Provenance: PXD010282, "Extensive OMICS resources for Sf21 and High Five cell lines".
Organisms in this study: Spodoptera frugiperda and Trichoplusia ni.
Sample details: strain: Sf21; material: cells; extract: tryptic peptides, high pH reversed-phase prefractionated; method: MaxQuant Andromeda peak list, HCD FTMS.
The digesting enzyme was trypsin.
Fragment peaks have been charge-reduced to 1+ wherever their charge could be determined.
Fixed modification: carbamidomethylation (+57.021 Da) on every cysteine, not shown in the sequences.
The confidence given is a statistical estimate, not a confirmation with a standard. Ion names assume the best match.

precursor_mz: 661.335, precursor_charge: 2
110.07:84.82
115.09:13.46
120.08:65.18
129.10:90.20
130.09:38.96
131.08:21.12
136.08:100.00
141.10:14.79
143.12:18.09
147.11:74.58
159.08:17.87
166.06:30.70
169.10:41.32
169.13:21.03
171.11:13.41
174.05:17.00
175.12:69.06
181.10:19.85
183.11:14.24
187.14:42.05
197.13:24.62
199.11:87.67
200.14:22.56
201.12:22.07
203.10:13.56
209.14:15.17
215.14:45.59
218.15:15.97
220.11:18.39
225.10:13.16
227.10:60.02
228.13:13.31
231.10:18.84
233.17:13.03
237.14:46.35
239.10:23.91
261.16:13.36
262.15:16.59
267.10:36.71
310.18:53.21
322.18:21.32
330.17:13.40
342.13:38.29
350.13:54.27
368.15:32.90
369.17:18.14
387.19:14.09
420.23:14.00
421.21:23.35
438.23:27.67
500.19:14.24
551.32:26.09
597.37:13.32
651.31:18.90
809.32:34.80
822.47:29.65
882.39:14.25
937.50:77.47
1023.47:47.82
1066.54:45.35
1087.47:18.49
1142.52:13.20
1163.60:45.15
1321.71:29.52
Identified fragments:
y1 +K	147.11
y2 +Y	310.18
y3 +Q	438.23
y4 +L	551.32
y7 +GTL	822.47
y8 +D	937.50
y9 +E	1066.54
y10 +P	1163.60
b2 +AS	159.08
y1-H2O	129.10
y1-NH3	130.09
y3-H2O	420.23
y3-NH3	421.21
a2	131.08
a3	228.13
internal PED	342.13
internal DGTL	387.19
imm Y	136.08
Assignment: ASPEDGTLLQYK
Estimated confidence: confident
Alternative assignments: none found
PTMs: none
Cleavages seen: 8 of 11
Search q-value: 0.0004
Residues whose order the peaks leave open: A1-S2, G6-L8